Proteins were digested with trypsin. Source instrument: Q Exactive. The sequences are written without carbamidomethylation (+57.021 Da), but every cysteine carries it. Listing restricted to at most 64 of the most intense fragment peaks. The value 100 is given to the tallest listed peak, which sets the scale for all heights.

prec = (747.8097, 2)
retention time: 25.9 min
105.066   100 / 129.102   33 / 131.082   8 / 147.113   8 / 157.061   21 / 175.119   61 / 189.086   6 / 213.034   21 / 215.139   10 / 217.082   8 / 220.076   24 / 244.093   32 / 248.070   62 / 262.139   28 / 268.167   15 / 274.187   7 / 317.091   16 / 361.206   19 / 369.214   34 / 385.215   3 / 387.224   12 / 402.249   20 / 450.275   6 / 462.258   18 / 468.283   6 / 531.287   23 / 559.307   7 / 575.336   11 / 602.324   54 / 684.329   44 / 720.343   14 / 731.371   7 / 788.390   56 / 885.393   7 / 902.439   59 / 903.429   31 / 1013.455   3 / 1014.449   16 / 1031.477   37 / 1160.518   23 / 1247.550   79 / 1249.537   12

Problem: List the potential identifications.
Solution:
#1 SCSEENGEAEQVR (confidence 99%)

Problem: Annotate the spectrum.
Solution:
* 175.12 = y1
* 189.09 = internal SE-CO
* 217.08 = internal SE
* 220.08 = a2
* 244.09 = internal EN
* 248.07 = b2
* 274.19 = y2
* 317.09 = b3-H2O
* 385.22 = y3-NH3
* 402.25 = y3
* 531.29 = y4
* 602.32 = y5
* 731.37 = y6
* 788.39 = y7
* 902.44 = y8
* 1013.46 = y9-H2O
* 1014.45 = y9-NH3
* 1031.48 = y9
* 1160.52 = y10
* 1247.55 = y11

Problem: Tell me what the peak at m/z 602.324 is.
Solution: m/z 602.324 corresponds to y5, i.e. the last 5 residues (AEQVR), charge 1+.

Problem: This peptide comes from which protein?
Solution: (thale cress) hypothetical protein (AT9943_LOCUS3534, A0A7G2E3E2), residues 206 to 218 (not unique: other genes encoding it, 2).